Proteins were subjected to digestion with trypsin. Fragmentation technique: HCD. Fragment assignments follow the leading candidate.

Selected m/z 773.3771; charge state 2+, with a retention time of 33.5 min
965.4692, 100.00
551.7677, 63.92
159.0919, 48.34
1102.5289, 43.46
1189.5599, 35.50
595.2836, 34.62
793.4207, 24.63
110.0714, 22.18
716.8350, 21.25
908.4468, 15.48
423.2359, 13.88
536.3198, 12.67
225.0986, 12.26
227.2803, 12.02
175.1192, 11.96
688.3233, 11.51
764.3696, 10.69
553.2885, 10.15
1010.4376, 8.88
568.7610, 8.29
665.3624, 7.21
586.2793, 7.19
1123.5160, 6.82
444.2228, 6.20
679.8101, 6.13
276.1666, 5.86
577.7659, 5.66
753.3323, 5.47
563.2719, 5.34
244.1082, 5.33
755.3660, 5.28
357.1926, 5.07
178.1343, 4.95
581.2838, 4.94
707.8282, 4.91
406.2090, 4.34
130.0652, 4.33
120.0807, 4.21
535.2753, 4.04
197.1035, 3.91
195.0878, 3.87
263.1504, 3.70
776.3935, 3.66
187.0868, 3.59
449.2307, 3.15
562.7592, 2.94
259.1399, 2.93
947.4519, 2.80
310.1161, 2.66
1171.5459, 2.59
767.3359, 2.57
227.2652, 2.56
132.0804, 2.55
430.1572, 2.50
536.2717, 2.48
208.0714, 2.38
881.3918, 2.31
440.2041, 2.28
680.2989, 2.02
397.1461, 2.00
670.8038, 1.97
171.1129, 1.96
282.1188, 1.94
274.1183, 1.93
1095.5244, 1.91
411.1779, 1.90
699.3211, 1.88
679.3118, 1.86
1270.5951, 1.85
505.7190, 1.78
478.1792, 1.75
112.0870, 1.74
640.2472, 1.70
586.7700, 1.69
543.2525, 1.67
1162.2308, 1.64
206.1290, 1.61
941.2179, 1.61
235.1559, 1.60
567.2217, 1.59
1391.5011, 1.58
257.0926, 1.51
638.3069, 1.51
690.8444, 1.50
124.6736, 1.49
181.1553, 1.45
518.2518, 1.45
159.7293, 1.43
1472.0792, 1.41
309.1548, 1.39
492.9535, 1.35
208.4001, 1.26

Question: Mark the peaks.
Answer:
  175.1192 y1
  276.1666 y2
  423.2359 y3
  536.3198 y4
  665.3624 y5
  793.4207 y6
  908.4468 y7
  965.4692 y8
  1102.5289 y9
  551.7677 y9++
  1189.5599 y10
  595.2836 y10++
  688.3233 y11++
  716.8350 y12++
  171.1129 b2
  357.1926 b3
  444.2228 b4
  581.2838 b5
  638.3069 b6
  753.3323 b7
  881.3918 b8
  1010.4376 b9
  505.7190 b9++
  1123.5160 b10
  1270.5951 b11
  259.1399 y2-NH3
  406.2090 y3-NH3
  776.3935 y6-NH3
  947.4519 y8-H2O
  543.2525 y9-NH3++
  1171.5459 y10-H2O
  586.2793 y10-H2O++
  586.7700 y10-NH3++
  679.3118 y11-H2O++
  679.8101 y11-NH3++
  707.8282 y12-H2O++
  563.2719 b5-H2O
  553.2885 a5
  1095.5244 a10
  764.3696 p-H2O++
  195.0878 HG internal
  197.1035 SH-CO internal
  225.0986 SH internal
  244.1082 GW internal
  274.1183 WS internal
  282.1188 SHG internal
  310.1161 HGD internal
  397.1461 SHGD internal
  411.1779 WSH internal
  430.1572 GDQE internal
  110.0714 imm(H)
  112.0870 imm(R-NH3)
  120.0807 imm(F)
  159.0919 imm(W)

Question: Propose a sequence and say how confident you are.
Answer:
* LGWSHGDQEIFTR - very high, 99%

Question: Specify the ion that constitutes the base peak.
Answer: What appears at m/z 965.4692 is y8, namely the last 8 residues (GDQEIFTR), charge 1+.

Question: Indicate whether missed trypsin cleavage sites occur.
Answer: Zero.

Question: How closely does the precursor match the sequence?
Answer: +1.6 ppm, based on a calculated m/z of 773.3759.